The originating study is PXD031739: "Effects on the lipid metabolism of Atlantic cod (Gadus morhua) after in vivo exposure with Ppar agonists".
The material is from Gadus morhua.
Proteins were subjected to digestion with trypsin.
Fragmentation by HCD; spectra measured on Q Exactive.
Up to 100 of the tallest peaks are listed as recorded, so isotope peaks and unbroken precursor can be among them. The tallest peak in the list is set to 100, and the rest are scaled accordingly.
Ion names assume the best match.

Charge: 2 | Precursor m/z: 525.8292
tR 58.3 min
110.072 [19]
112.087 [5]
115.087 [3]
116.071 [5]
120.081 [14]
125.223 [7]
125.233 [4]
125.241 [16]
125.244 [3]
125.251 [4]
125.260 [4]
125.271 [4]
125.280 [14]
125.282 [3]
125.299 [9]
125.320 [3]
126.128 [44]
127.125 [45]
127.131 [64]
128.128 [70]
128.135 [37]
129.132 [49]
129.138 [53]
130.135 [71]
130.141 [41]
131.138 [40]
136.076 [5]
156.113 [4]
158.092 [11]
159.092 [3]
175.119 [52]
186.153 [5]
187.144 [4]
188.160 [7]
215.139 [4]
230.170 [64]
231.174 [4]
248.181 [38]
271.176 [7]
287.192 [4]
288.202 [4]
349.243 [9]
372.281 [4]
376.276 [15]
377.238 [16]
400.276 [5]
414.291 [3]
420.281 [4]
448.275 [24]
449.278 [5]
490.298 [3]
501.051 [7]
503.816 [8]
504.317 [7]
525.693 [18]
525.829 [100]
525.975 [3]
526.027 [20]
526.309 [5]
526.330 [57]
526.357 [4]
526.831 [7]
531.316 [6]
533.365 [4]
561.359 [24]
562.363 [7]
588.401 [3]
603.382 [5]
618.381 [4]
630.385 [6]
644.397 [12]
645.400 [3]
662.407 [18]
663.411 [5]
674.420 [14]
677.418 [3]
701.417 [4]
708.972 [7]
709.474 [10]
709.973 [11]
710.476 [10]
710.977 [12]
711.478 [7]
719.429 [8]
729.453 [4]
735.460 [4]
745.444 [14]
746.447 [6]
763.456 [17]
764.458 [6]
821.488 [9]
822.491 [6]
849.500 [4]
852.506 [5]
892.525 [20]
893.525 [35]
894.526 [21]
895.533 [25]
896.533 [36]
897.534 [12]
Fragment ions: 175.119 = y1 +R; 288.202 = y2 +L; 490.298 = y4 +TT; 603.382 = y5 +L; 674.420 = y6 +A; 377.238 = b1 +[+229.1629]-F; 448.275 = b2 +A; 561.359 = b3 +L; 662.407 = b4 +T; 763.456 = b5 +T; 158.092 = y1-NH3; 271.176 = y2-NH3; 644.397 = b4-H2O; 745.444 = b5-H2O; 349.243 = a1; 420.281 = a2; 533.365 = a3; 735.460 = a5; 525.829 = p^2; 112.087 = immonium R-NH3; 120.081 = immonium F; 230.170 = intact tag; 126.128 = reporter; 127.125 = reporter; 127.131 = reporter; 128.128 = reporter; 128.135 = reporter; 129.132 = reporter; 129.138 = reporter; 130.135 = reporter; 130.141 = reporter; 131.138 = reporter; 231.174 = intact tag+i; 449.278 = b2+i; 562.363 = b3+i; 645.400 = b4-H2O+i; 663.411 = b4+i; 746.447 = b5-H2O+i; 764.458 = b5+i
Likeliest peptide: [+229.1629]-FALTTLR, probability 0.99
Modified residues: a TMT 6/10/11-plex tag on the N-terminus; Monoisotopic mass: 1049.6436 Da; Explained intensity: 62%; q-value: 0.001; Protein match: Cytochrome P450 2K1-like (LOC115556605, A0A8C5ABK8); Location: 142-148; Species: Gadus morhua; Neutral mass: 1049.644 Da; Residues whose order the peaks leave open: none